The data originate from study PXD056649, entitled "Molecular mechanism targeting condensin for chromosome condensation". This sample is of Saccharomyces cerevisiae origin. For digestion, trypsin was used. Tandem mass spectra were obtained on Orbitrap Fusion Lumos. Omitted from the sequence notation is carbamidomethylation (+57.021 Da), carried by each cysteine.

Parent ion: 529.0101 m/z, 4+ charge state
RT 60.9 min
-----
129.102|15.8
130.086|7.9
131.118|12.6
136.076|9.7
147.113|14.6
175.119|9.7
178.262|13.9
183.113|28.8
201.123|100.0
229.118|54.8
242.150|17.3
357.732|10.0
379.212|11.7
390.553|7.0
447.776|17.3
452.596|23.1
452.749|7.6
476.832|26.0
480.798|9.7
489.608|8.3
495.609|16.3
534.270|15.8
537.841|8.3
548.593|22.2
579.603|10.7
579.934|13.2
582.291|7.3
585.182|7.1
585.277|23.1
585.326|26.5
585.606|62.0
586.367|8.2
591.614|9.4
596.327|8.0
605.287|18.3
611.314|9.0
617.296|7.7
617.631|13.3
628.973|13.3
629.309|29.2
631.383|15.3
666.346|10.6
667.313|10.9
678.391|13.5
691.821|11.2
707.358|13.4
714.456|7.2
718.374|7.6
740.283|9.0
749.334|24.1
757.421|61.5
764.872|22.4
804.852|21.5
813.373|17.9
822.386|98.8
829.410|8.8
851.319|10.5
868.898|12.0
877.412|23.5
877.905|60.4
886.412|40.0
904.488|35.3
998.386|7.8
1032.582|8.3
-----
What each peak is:
201.123: a(2)
822.386: y(13)^2
757.421: y(6)
877.905: y(14)-NH3^2
229.118: b(2)
886.412: y(14)^2
904.488: y(7)
629.309: y(15)^3 iso1
585.326: y(9)^2
877.412: y(14)-H2O^2
764.872: y(12)^2
548.593: y(13)^3
813.373: y(13)-H2O^2
242.150: int(LQ)
129.102: y(1)-H2O
147.113: y(1)
707.358: y(11)^2
628.973: y(15)^3
379.212: y(6)^2
667.313: y(16)^3
611.314: int(PIREN[Deamidated])
1032.582: y(8)
130.086: y(1)-NH3
452.749: y(7)^2
390.553: y(9)^3
Peptide matches:
  LDLQDDEDHKFPIREN[Deamidated]K (confidence 0.90)
Modified residues: deamidation on N16
Precursor error: -0.5 ppm
Bond coverage: 11 of 16
From protein: Condensin complex subunit 2 (BRN1, P38170)
Position in protein: 619-635
Taxon: Saccharomyces cerevisiae
Precursor neutral mass: 2112.011 Da
Residues the ladder does not order: E7-D8, P12-N16